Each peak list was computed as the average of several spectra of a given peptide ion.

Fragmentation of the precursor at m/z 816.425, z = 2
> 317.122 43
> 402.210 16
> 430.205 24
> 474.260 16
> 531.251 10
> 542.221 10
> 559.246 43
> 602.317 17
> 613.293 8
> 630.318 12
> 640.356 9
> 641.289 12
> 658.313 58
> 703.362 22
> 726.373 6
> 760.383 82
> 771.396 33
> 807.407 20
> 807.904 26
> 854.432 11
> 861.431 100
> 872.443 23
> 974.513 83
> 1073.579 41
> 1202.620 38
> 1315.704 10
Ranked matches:
1) MGQIEVLTGTQGEIR	99%
PTMs: none; Monoisotopic mass: 1630.8349 Da; Share of listed intensity explained: 97%; Bond coverage: 9 of 14; Order not shown by the fragments: M1-Q3, G12-R15
Marked peaks:
b3	317.122
a4	402.210
b4	430.205
y4	474.260
a5	531.251
b5-NH3	542.221
b5	559.246
y5	602.317
a6	630.318
b6-NH3	641.289
b6	658.313
y6	703.362
y7	760.383
b7	771.396
precursor-H2O++	807.407
precursor-NH3++	807.904
b8-H2O	854.432
y8	861.431
b8	872.443
y9	974.513
y10	1073.579
y11	1202.620
y12	1315.704

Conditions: Sampled organism(s): Zea mays. Fragmentation technique: CID.